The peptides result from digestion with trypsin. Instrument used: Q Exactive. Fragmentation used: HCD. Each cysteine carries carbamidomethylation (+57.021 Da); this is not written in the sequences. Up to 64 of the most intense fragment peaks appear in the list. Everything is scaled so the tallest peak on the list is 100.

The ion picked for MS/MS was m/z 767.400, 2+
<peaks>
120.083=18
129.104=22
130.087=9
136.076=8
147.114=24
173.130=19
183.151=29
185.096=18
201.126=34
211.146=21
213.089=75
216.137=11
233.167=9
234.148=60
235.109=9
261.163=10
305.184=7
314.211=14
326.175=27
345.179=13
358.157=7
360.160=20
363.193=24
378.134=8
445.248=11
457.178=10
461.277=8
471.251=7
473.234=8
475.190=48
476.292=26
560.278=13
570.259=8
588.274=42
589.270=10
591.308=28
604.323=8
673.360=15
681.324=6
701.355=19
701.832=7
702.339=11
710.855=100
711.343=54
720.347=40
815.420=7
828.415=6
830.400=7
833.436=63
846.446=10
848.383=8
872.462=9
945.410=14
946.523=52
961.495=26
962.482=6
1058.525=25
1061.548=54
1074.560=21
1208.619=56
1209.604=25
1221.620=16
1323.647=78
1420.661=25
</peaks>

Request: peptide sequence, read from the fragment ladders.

Given a precursor m/z of 767.400 and a charge of 2+, the neutral mass equals 1532.785 Da.

y-ion series, C-terminus onward, starting at 19.018 (water plus a proton):
y1 147.114: +128.096 = K
y2 234.148: +87.034 = S
y3 363.193: +129.045 = E
y5 591.308: +228.115 = a gap (could be D + L/I, or E + V, in either order)
y6 720.347: +129.039 = E
y7 833.436: +113.089 = L/I
y8 946.523: +113.087 = L/I
y9 1061.548: +115.025 = D
y10 1208.619: +147.071 = F
y11 1323.647: +115.028 = D
MH+ minus the last y ion: 210.15 = a gap (could be L/I + P, in either order)

b-ion series, N-terminus onward, starting at 1.007 (a proton):
b2 211.146: +210.139 = a gap (could be L/I + P, in either order)
b3 326.175: +115.029 = D
b5 588.274: +262.099 = a gap (could be D + F, or M + M, in either order)
b6 701.355: +113.081 = L/I
b ion 1058.525: +357.170 = a stretch that the mass alone does not identify

b 1058.525 plus y 591.308 differs from the neutral mass plus two protons by 115.03 = D
b 1058.525 plus y 363.193 differs from the neutral mass plus two protons by 113.08 = L/I

Reading, N- to C-terminus: [210.139]DFDLLEDLESK (unresolved stretches are given as masses). Leu and Ile weigh the same, so both are written L.

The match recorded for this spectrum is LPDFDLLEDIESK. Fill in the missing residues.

Gap 210.139 -> LP (210.137)
Whole peptide: calculated 1532.761 Da, measured 1532.785.

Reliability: 0.99
Peak labels: 120.08 = F immonium; 129.10 = y1-H2O; 130.09 = y1-NH3; 147.11 = y1; 183.15 = a2; 185.10 = int(PD-CO); 211.15 = b2; 213.09 = int(PD); 216.14 = y2-H2O; 234.15 = y2; 326.18 = b3; 345.18 = y3-H2O; 360.16 = int(PDF); 363.19 = y3; 378.13 = int(DFD); 471.25 = int(DLLE); 475.19 = int(PDFD); 560.28 = a5; 570.26 = b5-H2O; 588.27 = b5; 591.31 = y5; 673.36 = a6; 701.36 = b6; 702.34 = y6-H2O; 710.86 = y12^2+; 720.35 = y6; 815.42 = y7-H2O; 833.44 = y7; 946.52 = y8; 1058.53 = b9; 1061.55 = y9; 1208.62 = y10; 1323.65 = y11